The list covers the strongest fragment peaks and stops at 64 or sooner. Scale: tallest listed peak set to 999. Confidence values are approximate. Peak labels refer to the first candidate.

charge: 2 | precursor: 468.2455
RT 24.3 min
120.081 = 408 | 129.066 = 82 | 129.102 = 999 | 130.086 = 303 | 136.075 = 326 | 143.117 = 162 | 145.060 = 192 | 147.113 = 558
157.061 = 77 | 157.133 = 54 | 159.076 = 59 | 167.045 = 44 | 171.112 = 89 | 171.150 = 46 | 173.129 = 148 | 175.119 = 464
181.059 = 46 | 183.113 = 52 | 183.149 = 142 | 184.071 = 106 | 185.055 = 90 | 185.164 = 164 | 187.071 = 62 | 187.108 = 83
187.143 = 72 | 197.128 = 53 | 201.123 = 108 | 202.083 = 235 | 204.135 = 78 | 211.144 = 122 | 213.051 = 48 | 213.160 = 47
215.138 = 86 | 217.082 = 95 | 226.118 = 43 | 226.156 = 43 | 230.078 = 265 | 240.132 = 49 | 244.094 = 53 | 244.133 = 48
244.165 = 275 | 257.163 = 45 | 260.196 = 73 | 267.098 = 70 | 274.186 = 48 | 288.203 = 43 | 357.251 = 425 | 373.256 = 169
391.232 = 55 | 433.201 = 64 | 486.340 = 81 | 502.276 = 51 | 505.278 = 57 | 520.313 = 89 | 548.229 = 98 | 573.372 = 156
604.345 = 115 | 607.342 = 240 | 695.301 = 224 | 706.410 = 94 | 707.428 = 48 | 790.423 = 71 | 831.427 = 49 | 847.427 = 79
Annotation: {"129.102": "y1-H2O", "130.086": "y1-NH3", "136.075": "Y immonium", "147.113": "y1", "202.083": "a2", "213.051": "b2-NH3", "230.078": "b2", "260.196": "y2", "357.251": "y3", "520.313": "y4", "607.342": "y5", "706.410": "y6"}
Candidate: NDVSYPIK (confident)
Modifications: none | Chemical formula: C42H66N10O14 | Backbone bonds with an ion: 6 of 7 | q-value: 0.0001 | Observed mass: 934.476 Da
Probably mixed in: SGGEVNFPK, 2+, precursor 467.73. Ions: b2 145.060, y2 244.165, y3 391.232, y4 505.278, y5 604.345, y8 847.427

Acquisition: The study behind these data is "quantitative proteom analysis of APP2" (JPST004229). Material from Arabidopsis thaliana was analysed. The study examines how Rubisco large subunit (RbcL) in Arabidopsis is processed at its N-terminus by chloroplast aminopeptidases (MetAP1C, AMPP2) and the acetyltransferase GNAT7. It asks how disrupting this pathway affects Rubisco assembly, stimulation and stability. This dataset is a quantitative proteome analysis related to AMPP2. Proteins were cut into peptides with trypsin. The peptide ions were fragmented by HCD; the mass spectrometer was Orbitrap Exploris 480.